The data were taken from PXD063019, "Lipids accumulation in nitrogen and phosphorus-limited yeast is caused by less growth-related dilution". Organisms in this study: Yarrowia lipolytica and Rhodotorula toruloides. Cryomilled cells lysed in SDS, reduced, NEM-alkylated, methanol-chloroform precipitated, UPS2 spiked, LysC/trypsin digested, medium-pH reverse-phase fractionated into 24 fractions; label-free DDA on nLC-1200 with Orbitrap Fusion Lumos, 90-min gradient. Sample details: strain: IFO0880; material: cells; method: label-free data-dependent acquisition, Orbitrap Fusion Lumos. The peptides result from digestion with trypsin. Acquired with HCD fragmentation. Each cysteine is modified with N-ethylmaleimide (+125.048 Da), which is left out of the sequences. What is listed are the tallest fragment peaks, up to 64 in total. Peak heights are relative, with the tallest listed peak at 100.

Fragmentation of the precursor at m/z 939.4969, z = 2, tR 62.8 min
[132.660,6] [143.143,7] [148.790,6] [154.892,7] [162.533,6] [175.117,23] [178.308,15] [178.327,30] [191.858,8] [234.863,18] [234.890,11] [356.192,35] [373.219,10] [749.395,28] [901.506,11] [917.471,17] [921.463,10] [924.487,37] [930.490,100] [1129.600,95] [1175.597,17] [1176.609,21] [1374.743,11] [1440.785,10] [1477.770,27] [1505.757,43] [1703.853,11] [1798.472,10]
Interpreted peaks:
175.12: y(1)
356.19: y(3)-NH3
373.22: y(3)
749.40: b(7)
930.49: prec-H2O^2
1129.60: y(11)
1374.74: b(14)
1440.79: y(14)-NH3
1477.77: a(15)
1505.76: b(15)
1703.85: b(17)
Proposed sequence: FSVSATRPSLASIGMPTR - 60%